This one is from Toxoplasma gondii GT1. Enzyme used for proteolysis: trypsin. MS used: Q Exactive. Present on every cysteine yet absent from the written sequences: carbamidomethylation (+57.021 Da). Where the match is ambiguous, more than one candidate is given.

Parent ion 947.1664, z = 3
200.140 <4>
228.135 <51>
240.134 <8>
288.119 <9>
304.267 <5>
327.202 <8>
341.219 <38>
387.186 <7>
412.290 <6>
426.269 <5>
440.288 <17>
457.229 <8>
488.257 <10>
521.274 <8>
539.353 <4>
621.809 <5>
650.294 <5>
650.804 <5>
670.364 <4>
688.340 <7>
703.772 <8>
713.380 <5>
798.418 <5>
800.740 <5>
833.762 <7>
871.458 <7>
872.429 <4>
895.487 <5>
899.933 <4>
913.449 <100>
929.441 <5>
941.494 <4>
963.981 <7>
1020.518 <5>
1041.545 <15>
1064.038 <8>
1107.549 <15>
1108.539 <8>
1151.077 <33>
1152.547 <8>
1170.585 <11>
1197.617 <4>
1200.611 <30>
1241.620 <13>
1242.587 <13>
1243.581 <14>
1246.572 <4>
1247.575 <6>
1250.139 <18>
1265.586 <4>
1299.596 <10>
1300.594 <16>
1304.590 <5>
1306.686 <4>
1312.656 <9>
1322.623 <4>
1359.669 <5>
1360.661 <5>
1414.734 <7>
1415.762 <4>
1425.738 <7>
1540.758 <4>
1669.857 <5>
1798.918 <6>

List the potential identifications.
LNIVVSSSLKEEDIAAEKPQAEGQQR, probability 99%

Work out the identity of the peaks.
200.140 -> a2 | 228.135 -> b2 | 327.202 -> int. NIV | 341.219 -> b3 | 387.186 -> int. KEE | 412.290 -> a4 | 426.269 -> int. NIVV | 440.288 -> b4 | 457.229 -> y8²⁺ | 488.257 -> y4 | 521.274 -> y9²⁺ | 539.353 -> b5 | 688.340 -> y6 | 713.380 -> y13²⁺ | 833.762 -> y23³⁺ | 871.458 -> y24³⁺ | 899.933 -> y16²⁺ | 913.449 -> y8 | 941.494 -> precursor-NH3³⁺ | 963.981 -> y17²⁺ | 1020.518 -> y18²⁺ | 1041.545 -> y9 | 1064.038 -> y19²⁺ | 1107.549 -> y20²⁺ | 1151.077 -> y21²⁺ | 1170.585 -> y10 | 1200.611 -> y22²⁺ | 1241.620 -> y11 | 1250.139 -> y23²⁺ | 1306.686 -> y24²⁺ | 1312.656 -> y12 | 1414.734 -> b13 | 1425.738 -> y13 | 1540.758 -> y14 | 1798.918 -> b17